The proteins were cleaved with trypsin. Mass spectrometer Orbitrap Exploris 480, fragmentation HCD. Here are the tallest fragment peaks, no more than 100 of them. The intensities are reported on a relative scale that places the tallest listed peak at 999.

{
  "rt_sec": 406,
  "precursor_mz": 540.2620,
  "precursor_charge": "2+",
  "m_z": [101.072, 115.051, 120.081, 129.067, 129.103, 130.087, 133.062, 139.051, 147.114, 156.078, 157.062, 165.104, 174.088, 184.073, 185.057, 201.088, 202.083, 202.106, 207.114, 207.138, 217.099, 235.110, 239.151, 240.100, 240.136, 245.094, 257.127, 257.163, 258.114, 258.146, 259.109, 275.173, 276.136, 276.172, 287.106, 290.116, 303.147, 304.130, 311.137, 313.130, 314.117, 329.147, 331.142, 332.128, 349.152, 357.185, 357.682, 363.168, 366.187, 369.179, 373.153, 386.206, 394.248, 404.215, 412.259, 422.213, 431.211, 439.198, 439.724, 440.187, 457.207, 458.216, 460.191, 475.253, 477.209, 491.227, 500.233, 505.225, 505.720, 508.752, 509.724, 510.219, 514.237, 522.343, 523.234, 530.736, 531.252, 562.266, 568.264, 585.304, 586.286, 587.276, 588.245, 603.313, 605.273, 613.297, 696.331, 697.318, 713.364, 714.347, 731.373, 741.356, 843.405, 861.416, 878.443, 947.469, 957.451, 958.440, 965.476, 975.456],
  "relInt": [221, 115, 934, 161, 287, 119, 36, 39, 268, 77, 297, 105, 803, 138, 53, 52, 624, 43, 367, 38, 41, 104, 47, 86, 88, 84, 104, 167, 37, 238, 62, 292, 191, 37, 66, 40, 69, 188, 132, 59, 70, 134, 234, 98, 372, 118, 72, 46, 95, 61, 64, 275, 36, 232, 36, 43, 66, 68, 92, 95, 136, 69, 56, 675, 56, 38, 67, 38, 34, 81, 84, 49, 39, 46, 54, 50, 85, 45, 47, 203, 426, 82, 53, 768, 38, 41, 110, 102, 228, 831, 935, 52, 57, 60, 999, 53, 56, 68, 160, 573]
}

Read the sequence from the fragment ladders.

A neutral mass of 1078.509 Da follows from the precursor at m/z 540.2620 with charge 2+.

y series, C-terminal end first, starting from the mass of water plus a proton (19.018):
y1 147.114: +128.096 = K
y2 275.173: +128.059 = Q
y3 404.215: +129.042 = E
y4 475.253: +71.038 = A
y5 603.313: +128.060 = Q
y6 731.373: +128.060 = Q
y7 878.443: +147.070 = F
y8 965.476: +87.033 = S
Subtracting the last y ion from MH+: 114.04 = N

b fragments, read from the N-terminus, starting with one proton (1.007):
b2 202.083: +201.076 = tentatively N + S, order unknown
b3 349.152: +147.069 = F
b4 477.209: +128.057 = Q
b5 605.273: +128.064 = Q

Peptide: NSFQQAEQK | calculated mass: 1078.504 Da.

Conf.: 99%
Matched peaks: 101.072 is imm(Q), 120.081 is imm(F), 129.103 is y_1-H2O, 130.087 is y_1-NH3, 147.114 is y_1, 174.088 is a_2, 184.073 is b_2-H2O, 185.057 is b_2-NH3, 201.088 is AE internal, 202.083 is b_2, 207.114 is SF-CO internal, 217.099 is SF-H2O internal, 235.110 is SF internal, 257.127 is QQ internal, 257.163 is y_2-H2O, 258.146 is y_2-NH3, 275.173 is y_2, 276.136 is FQ internal, 311.137 is QAE-H2O internal, 329.147 is QAE internal, 331.142 is b_3-H2O, 332.128 is b_3-NH3, 349.152 is b_3, 357.185 is y_6-H2O^2, 363.168 is SFQ internal, 366.187 is y_6^2, 386.206 is y_3-H2O, 404.215 is y_3, 431.211 is y_7-NH3^2, 439.724 is y_7^2, 457.207 is QQAE internal, 475.253 is y_4, 477.209 is b_4, 491.227 is SFQQ internal, 531.252 is parent-H2O^2, 585.304 is y_5-H2O, 586.286 is y_5-NH3, 588.245 is b_5-NH3, 603.313 is y_5, 605.273 is b_5, 713.364 is y_6-H2O, 714.347 is y_6-NH3, 731.373 is y_6, 861.416 is y_7-NH3, 878.443 is y_7, 947.469 is y_8-H2O, 965.476 is y_8